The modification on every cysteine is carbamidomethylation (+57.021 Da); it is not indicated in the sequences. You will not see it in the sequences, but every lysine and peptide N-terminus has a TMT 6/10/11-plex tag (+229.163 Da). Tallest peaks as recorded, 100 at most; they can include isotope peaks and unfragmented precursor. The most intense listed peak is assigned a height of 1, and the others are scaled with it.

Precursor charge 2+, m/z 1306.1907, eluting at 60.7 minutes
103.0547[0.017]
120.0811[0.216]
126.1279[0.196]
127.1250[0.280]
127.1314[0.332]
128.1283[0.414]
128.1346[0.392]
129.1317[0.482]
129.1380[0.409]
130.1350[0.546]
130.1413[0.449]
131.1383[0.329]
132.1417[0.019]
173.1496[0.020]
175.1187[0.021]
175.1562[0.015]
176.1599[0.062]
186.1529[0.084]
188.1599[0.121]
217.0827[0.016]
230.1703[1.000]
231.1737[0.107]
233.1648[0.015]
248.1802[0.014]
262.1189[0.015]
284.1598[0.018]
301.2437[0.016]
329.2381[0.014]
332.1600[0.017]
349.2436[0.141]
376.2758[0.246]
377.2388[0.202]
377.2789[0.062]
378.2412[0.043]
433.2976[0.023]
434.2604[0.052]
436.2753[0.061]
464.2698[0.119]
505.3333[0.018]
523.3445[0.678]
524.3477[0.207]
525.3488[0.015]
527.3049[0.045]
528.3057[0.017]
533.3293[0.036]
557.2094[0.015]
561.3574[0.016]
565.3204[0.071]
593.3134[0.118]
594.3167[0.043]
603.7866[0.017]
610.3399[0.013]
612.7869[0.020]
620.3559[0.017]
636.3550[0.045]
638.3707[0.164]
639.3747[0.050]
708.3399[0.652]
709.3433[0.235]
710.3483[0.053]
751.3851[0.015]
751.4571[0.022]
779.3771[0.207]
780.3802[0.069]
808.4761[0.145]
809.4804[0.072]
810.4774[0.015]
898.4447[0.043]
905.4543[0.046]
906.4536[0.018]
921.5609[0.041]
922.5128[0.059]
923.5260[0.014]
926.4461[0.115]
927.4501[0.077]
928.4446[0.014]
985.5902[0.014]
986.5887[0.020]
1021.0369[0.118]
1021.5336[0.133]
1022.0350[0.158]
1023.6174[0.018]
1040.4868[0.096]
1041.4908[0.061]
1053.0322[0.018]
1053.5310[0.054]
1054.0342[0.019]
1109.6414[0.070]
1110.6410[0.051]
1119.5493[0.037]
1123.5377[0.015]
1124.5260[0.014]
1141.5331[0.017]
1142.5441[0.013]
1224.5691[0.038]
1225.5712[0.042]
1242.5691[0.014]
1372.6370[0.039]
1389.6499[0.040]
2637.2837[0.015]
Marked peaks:
376.2758,y1 +K
523.3445,y2 +F
638.3707,y3 +D
751.4571,y4 +I
808.4761,y5 +G
921.5609,y6 +I
1109.6414,y8 +ST
377.2388,b1 +F
464.2698,b2 +S
593.3134,b3 +E
708.3399,b4 +D
779.3771,b5 +A
926.4461,b6 +F
1040.4868,b7 +N
1141.5331,b8 +T
1389.6499,b10 +TF
505.3333,y2-H2O
620.3559,y3-H2O
1224.5691,b9-H2O
1372.6370,b10-NH3
349.2436,a1
436.2753,a2
565.3204,a3
751.3851,a5
898.4447,a6
217.0827,int(SE)
262.1189,int(FN)
120.0811,Imm-F
230.1703,intact tag
126.1279,reporter
127.1250,reporter
127.1314,reporter
128.1283,reporter
128.1346,reporter
129.1317,reporter
129.1380,reporter
130.1350,reporter
130.1413,reporter
131.1383,reporter
132.1417,reporter+i
231.1737,intact tag+i
377.2789,y1+i
378.2412,b1+i
524.3477,y2+i
525.3488,y2+2i
594.3167,b3+i
639.3747,y3+i
709.3433,b4+i
710.3483,b4+2i
780.3802,b5+i
809.4804,y5+i
810.4774,y5+2i
927.4501,b6+i
1041.4908,b7+i
1110.6410,y8+i
1142.5441,b8+i
1225.5712,b9-H2O+i
Peptide: FSEDAFNTTFISTIGIDFK
Estimated confidence: confident
Modified residues: only the fixed ones
Calculated monoisotopic mass: 2610.3623 Da
Mass error: +1.7 ppm
Explained intensity: 86%
Cleavages seen: 16 of 18
Stretches of unproven order: T9-F10, S12-T13

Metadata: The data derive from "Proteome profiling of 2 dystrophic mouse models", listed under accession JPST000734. The origin of the sample is Mus musculus. The sample: strain: C57BL/6 background; material: tibialis anterior muscle; health: mixed: healthy and Duchenne muscular dystrophy models; time: 80 weeks of age; multiplexed genotypes: wild type, mdx, mdx52 (3 mice each); fraction: IEF fraction 18. Digestion enzyme: trypsin. These are HCD spectra acquired on Q Exactive.